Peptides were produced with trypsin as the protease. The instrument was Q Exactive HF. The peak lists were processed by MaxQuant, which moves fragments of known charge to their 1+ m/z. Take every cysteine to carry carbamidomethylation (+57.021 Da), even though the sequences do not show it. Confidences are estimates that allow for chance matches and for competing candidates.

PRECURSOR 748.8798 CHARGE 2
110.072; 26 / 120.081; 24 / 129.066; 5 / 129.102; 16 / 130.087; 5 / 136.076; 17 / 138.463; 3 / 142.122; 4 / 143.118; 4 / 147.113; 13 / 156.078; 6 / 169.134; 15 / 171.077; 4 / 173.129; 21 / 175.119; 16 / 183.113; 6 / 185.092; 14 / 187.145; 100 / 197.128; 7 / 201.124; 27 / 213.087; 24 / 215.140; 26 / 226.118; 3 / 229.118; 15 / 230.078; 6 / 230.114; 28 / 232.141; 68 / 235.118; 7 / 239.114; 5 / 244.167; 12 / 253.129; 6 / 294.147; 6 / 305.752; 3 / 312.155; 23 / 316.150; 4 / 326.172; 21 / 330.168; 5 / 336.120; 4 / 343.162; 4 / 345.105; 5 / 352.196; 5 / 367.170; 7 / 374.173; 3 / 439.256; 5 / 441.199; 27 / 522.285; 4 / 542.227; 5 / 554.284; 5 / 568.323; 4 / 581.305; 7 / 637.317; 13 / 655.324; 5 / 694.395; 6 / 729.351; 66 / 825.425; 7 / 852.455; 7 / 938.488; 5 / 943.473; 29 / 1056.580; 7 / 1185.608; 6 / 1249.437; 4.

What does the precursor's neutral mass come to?
1495.745 Da = 2 × (m/z − 1.00728).

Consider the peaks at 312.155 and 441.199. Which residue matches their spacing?
The observed gap, 129.044, agrees with the residue mass of glutamate (E), 129.043.

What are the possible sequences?
DPVEITLPTSPN(+0.98)GR (99%)

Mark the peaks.
mz,ion
175.12,y1
185.09,a2
213.09,b2
232.14,y2
294.15,b3-18
312.16,b3
326.17,internal PVE
439.26,internal PVEI
441.20,b4
554.28,b5
637.32,b6-18
655.32,b6
729.35,y7
825.43,y8-17
943.47,y9
1056.58,y10
1185.61,y11

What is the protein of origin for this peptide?
Senescence domain-containing protein (SMACR_00747, A0A8S8ZV82), residues 232 to 245.

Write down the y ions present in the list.
y1, y2, y7, y9, y10 and y11.

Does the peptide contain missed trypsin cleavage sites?
Zero.